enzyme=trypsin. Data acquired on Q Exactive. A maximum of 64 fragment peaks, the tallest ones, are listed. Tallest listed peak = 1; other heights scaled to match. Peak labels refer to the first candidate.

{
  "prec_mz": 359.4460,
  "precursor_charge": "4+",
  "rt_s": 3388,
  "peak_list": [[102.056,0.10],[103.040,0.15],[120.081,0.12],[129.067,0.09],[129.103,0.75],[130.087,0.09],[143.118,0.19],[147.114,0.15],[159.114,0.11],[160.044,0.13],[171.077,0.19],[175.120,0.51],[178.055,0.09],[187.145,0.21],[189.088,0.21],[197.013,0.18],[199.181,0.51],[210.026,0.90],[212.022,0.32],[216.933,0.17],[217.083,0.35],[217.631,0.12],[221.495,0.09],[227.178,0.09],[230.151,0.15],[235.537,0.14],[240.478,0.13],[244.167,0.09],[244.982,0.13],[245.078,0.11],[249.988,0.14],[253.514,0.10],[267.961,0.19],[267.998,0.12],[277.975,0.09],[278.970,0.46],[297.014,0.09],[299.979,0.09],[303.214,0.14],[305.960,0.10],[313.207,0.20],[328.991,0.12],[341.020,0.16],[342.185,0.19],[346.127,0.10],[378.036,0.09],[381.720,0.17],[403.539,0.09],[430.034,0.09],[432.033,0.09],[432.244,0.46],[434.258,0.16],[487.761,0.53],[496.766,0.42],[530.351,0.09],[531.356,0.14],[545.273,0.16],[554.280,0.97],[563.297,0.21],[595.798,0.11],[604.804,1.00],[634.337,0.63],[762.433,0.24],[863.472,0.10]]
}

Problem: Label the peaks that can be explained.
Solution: 175.120 -> y1, 303.214 -> y2, 434.258 -> y3, 217.631 -> y3 2+, 563.297 -> y4, 634.337 -> y5, 762.433 -> y6, 381.720 -> y6 2+, 432.244 -> y7 2+, 496.766 -> y8 2+, 554.280 -> y9 2+, 604.804 -> y10 2+, 403.539 -> y10 3+, 227.178 -> b2, 487.761 -> y8-H2O 2+, 545.273 -> y9-H2O 2+, 595.798 -> y10-H2O 2+, 199.181 -> a2, 189.088 -> int TD-CO, 217.083 -> int TD, 230.151 -> int TK, 245.078 -> int DE, 346.127 -> int TDE, 102.056 -> imm. E

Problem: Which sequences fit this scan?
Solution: IITDETKAEMKR
Est. probability: 98%

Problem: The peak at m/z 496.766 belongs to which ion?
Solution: What appears at m/z 496.766 is y8 2+, namely the last 8 residues (ETKAEMKR), charge 2+.

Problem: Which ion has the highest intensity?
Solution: Peak m/z 604.804 -> y10 2+: the last 10 residues (TDETKAEMKR), charge 2+.

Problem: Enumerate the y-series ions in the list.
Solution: y1, y2, y3, y4, y5, y6, y7, y8, y9 and y10.